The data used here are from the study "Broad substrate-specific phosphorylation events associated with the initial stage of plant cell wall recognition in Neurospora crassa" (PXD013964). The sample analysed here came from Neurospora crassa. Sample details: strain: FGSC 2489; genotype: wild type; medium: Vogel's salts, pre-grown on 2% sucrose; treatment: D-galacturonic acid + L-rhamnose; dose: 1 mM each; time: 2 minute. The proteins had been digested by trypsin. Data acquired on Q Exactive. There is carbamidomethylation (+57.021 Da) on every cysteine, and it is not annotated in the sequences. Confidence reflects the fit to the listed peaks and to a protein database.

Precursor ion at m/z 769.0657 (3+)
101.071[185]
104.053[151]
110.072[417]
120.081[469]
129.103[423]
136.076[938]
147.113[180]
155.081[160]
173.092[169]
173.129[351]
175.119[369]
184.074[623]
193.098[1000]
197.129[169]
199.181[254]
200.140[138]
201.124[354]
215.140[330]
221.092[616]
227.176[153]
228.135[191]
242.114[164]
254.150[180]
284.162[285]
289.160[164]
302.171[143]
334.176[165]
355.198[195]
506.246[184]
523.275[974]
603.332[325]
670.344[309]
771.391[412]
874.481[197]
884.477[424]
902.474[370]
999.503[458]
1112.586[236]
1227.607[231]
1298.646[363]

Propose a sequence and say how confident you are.
GYLTSLTASIADIDLTFPHNR
Chance of being right: 99%

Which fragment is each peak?
175.119 → y1 +R
289.160 → y2 +N
523.275 → y4 +PH
670.344 → y5 +F
771.391 → y6 +T
884.477 → y7 +L
999.503 → y8 +D
1112.586 → y9 +I
1227.607 → y10 +D
1298.646 → y11 +A
221.092 → b2 +GY
334.176 → b3 +L
506.246 → y4-NH3
193.098 → a2
155.081 → TA-H2O internal
173.092 → TA internal
173.129 → SL-CO internal
197.129 → LT-H2O internal
201.124 → SL internal
215.140 → LT internal
284.162 → LTS-H2O internal
302.171 → LTS internal
110.072 → imm(H)
120.081 → imm(F)
136.076 → imm(Y)